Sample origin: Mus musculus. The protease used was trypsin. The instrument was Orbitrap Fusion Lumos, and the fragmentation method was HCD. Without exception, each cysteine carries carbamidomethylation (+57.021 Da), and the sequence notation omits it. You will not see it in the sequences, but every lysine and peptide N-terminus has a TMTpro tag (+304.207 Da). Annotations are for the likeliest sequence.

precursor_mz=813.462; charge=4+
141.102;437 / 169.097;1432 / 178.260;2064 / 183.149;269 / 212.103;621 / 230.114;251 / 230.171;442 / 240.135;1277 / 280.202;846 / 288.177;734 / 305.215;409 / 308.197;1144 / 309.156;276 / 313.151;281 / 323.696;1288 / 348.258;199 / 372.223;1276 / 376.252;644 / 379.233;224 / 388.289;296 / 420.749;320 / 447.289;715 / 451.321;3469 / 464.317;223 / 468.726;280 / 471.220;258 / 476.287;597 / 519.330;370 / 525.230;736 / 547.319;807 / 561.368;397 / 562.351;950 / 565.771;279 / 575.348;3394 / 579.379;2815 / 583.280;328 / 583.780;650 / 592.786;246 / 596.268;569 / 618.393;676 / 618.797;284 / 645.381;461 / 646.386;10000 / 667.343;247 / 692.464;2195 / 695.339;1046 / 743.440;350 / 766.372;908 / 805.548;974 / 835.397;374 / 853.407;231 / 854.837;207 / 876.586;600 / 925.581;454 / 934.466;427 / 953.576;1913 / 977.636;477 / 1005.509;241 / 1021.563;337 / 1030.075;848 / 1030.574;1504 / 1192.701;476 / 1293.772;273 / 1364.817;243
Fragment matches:
- y1 +K, 451.321
- y2 +Q, 579.379
- y3 +L, 692.464
- y4 +L, 805.548
- y5 +A, 876.586
- y6 +T, 977.636
- y9 +STQ, 1293.772
- y10 +A, 1364.817
- y17²⁺, 1030.075
- b1 +A, 376.252
- b2 +A, 447.289
- b3 +Q, 575.348
- b4 +A, 646.386
- b5 +P, 743.440
- b7 +PL, 953.576
- b10 +PAA, 1192.701
- y2-H2O, 561.368
- y2-NH3, 562.351
- y17-NH3²⁺, 1021.563
- a1, 348.258
- a4, 618.393
- a7, 925.581
- internal AP-CO, 141.102
- internal AP, 169.097
- internal PN, 212.103
- internal TQ, 230.114
- internal PAA, 240.135
- internal PPL, 308.197
- internal PPN, 309.156
- internal PNT, 313.151
- internal APPL, 379.233
- internal PPLPA, 476.287
- internal PPNTD, 525.230
- internal PPNTDA, 596.268
- cleaved tag, 305.215
- y17²⁺+i, 1030.574
Suggested sequence: AAQAPPLPAAPPNTDAVASTQTALLQK
Certainty: 0.99
Competing matches: n/a
Molecular formula: C132[13C]14H242N34[15N]4O44
Calculated mass: 3249.8218 Da
Bond coverage: 15 of 26
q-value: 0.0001
Residues the ladder does not order: P6-L7, P8-A10, P11-V17, S19-Q21